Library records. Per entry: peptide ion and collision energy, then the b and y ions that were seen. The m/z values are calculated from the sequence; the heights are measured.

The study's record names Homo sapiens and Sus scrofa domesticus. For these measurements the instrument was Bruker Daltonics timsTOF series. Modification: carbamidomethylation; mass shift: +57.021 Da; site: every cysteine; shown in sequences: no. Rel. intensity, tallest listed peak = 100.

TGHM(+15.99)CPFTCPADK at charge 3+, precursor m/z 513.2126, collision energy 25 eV
- 262.140 (59) (y2)
- 333.177 (31) (y3)
- 346.158 (88) (y6 2+)
- 350.631 (76) (b6 2+)
- 430.230 (52) (y4)
- 554.704 (40) (b9 2+)
- 590.260 (53) (y5)
- 603.201 (53) (b5)
- 691.308 (100) (y6)
- 700.254 (42) (b6)
- 718.791 (46) (y12 2+)
- 838.376 (48) (y7)
- 847.323 (21) (b7)
- 935.429 (44) (y8)
- 948.370 (15) (b8)

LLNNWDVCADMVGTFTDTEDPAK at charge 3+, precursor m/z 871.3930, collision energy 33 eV
- 315.203 (60) (y3)
- 559.272 (50) (y5)
- 591.270 (100) (y11 2+)
- 660.320 (28) (y6)
- 775.347 (29) (y7)
- 855.436 (44) (b7)
- 876.395 (33) (y8)
- 1124.511 (42) (y10)
- 1181.532 (25) (y11)
- 1280.600 (35) (y12)

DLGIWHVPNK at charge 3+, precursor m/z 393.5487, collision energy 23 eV
- 261.156 (31) (y2)
- 297.672 (54) (y5 2+)
- 358.208 (35) (y3)
- 390.711 (27) (y6 2+)
- 447.253 (38) (y7 2+)
- 457.277 (33) (y4)
- 475.764 (71) (y8 2+)
- 594.336 (15) (y5)
- 780.415 (100) (y6)
- 918.483 (18) (b8)

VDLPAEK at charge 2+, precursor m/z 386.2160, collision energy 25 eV
- 276.155 (60) (y2)
- 347.193 (44) (y3)
- 444.245 (100) (y4)
- 557.329 (74) (y5)
- 672.356 (78) (y6)

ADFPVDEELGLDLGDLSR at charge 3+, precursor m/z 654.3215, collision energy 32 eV
- 375.235 (88) (y3)
- 547.283 (100) (y5)
- 660.367 (30) (y6)
- 774.330 (86) (b7)
- 775.394 (64) (y7)
- 888.479 (69) (y8)
- 903.373 (12) (b8)
- 945.460 (27) (y17 2+)
- 945.500 (51) (y9)